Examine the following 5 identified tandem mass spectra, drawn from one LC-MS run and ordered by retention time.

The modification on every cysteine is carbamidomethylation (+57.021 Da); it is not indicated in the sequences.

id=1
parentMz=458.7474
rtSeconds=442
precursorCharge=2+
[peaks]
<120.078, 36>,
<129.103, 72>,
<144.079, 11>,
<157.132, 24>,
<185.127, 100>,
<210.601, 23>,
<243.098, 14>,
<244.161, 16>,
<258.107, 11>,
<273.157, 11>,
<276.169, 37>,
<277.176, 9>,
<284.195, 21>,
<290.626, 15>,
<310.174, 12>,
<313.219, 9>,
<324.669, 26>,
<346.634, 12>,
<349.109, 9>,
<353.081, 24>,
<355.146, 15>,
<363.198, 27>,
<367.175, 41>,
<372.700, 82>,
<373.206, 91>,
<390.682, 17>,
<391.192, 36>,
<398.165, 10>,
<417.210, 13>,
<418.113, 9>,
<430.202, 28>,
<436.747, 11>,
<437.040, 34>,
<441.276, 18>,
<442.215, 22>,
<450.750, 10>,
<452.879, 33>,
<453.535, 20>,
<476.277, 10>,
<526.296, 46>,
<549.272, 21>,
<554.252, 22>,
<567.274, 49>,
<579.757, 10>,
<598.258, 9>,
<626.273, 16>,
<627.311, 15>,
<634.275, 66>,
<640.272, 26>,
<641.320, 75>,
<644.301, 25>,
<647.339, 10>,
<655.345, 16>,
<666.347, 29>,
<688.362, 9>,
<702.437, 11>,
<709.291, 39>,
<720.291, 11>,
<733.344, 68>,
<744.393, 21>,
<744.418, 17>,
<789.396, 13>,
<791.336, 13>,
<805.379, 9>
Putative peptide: FKDPNAPK
Est. probability: 85%
Other candidates: none
Molecular formula: C42H65N11O12 | Precursor error: -1.3 ppm | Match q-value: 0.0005
Explained peaks: 120.078 -> immonium F, 129.103 -> y1-H2O, 244.161 -> y2, 276.169 -> b2, 363.198 -> a3, 391.192 -> b3, 526.296 -> y5, 641.320 -> y6

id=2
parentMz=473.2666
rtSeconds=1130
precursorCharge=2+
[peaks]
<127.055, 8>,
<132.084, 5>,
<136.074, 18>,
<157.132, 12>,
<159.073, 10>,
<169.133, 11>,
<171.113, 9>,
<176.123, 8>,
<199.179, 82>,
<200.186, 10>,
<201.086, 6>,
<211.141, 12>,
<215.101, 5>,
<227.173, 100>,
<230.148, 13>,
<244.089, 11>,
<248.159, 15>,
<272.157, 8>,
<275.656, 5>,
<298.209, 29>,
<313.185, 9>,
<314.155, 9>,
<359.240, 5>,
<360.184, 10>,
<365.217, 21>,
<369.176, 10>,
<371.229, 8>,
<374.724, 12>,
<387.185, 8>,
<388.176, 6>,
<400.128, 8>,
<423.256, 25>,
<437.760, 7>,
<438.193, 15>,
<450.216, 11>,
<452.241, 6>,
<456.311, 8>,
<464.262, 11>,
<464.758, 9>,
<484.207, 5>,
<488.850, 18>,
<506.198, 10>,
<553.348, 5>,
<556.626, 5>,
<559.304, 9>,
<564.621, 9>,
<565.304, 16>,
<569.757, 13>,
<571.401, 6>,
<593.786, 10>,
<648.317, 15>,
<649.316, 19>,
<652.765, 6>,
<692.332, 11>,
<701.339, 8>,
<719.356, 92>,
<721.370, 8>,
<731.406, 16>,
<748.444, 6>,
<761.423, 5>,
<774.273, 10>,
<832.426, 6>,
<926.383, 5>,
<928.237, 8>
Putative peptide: IIALDGDTK
Est. probability: 90%
Other candidates: none
Molecular formula: C41H72N10O15 | Precursor error: +0.8 ppm | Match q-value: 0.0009
Explained peaks: 199.179 -> a2, 227.173 -> b2, 230.148 -> y2-H2O, 248.159 -> y2, 298.209 -> b3, 360.184 -> y7++, 464.262 -> p-H2O++, 464.758 -> p-NH3++, 648.317 -> y6, 701.339 -> y7-H2O, 719.356 -> y7, 832.426 -> y8

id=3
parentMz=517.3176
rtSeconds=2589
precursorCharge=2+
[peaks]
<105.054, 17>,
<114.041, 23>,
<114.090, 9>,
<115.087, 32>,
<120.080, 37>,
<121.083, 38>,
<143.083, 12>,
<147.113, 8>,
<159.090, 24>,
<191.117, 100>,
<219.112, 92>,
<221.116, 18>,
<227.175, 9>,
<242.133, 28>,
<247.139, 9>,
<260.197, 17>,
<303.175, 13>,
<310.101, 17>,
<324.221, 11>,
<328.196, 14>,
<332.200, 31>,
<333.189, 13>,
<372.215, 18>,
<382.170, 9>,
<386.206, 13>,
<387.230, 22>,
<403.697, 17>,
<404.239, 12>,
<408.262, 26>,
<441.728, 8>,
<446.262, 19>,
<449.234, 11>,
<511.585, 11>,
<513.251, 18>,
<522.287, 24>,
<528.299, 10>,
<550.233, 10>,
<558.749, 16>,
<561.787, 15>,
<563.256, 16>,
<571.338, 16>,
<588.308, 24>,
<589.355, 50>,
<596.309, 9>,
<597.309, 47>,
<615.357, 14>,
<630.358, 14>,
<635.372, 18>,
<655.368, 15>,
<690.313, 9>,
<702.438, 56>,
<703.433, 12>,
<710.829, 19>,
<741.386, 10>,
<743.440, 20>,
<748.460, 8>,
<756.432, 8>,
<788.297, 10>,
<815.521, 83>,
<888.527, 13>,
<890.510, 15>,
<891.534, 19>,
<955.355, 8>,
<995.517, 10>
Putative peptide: AFLLESLLK
Est. probability: 99%
Other candidates: none
Molecular formula: C50H84N10O13 | Precursor error: -1.2 ppm | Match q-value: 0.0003
Explained peaks: 120.080 -> immonium F, 147.113 -> y1, 191.117 -> a2, 219.112 -> b2, 260.197 -> y2, 332.200 -> b3, 408.262 -> y7++, 571.338 -> y5-H2O, 589.355 -> y5, 702.438 -> y6, 756.432 -> b7-H2O, 815.521 -> y7

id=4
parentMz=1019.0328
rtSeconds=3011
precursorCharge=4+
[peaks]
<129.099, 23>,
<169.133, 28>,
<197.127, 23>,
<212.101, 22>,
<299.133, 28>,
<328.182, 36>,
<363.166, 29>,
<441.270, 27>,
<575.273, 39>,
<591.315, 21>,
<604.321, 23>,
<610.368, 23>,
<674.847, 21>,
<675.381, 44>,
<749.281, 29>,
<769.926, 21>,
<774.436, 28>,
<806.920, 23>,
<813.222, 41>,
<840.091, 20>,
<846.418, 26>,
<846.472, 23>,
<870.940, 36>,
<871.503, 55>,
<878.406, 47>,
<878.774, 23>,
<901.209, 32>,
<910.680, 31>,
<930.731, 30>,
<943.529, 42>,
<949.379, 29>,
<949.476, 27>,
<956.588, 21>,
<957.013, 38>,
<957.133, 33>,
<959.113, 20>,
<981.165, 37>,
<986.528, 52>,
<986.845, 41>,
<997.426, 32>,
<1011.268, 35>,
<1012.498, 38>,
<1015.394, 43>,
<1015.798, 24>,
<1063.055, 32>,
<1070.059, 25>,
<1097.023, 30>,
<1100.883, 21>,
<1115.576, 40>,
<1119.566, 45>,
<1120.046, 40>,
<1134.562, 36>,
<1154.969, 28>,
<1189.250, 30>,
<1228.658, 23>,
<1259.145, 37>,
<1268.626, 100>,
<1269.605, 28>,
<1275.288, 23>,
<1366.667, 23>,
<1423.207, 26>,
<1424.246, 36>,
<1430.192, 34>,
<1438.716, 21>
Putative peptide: DIVLVAYSALGSHREEPWVDPNSPVLLEDPVLCALAK
Est. probability: 90%
Other candidates: none
Molecular formula: C184H290N46O56S | Precursor error: +1.0 ppm | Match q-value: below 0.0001
Explained peaks: 299.133 -> int(PNS), 328.182 -> b3, 441.270 -> b4, 675.381 -> y6, 774.436 -> b7, 870.940 -> b16++, 871.503 -> y8, 986.528 -> y9, 986.845 -> b27+++, 1012.498 -> b18++, 1115.576 -> y10, 1119.566 -> b20++, 1228.658 -> y11, 1268.626 -> b23++, 1366.667 -> b25++, 1423.207 -> b26++

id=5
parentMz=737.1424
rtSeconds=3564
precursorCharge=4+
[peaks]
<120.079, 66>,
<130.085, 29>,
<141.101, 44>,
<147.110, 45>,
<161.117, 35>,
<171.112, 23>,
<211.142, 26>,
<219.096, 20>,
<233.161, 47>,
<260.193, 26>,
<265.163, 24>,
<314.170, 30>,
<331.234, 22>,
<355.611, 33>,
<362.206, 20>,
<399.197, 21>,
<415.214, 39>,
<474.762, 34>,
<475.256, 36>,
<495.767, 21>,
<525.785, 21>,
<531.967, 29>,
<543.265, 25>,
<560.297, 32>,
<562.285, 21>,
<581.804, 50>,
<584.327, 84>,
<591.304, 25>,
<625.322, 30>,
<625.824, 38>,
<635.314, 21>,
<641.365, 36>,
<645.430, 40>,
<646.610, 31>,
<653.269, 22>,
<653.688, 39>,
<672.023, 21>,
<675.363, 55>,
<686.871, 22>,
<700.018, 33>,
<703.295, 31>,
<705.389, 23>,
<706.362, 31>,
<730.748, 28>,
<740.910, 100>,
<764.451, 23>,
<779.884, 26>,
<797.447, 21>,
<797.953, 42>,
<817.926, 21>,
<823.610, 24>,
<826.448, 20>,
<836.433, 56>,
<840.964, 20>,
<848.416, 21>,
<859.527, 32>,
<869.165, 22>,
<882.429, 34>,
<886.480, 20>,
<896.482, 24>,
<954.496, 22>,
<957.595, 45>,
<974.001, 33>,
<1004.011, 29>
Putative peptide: LFTLAESLGGFESLAELPAIMTHASVLK
Est. probability: 90%
Other candidates: none
Molecular formula: C135H217N31O40S | Precursor error: -7.3 ppm | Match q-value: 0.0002
Explained peaks: 120.079 -> immonium F, 130.085 -> y1-NH3, 147.110 -> y1, 233.161 -> a2, 260.193 -> y2, 314.170 -> int(LAE), 362.206 -> b3, 415.214 -> int(TLAE), 531.967 -> y15+++, 584.327 -> y11++, 672.023 -> y19+++, 675.363 -> b6, 705.389 -> y13++, 740.910 -> y14++, 797.447 -> y15++, 840.964 -> y16++, 886.480 -> y8, 896.482 -> y17-H2O++

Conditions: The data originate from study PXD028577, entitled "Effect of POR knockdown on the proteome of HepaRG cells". The sample derives from Homo sapiens. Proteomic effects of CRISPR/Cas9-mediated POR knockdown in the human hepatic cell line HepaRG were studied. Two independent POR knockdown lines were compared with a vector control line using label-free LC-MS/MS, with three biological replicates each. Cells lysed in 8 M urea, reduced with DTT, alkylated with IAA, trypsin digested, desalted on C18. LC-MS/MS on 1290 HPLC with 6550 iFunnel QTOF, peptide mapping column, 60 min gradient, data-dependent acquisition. Conditions of this sample: strain: HepaRG; material: differentiated HepaRG cells; genotype: vector control. Digestion protease: trypsin. Data were collected on 6550 iFunnel Q-TOF LC/MS.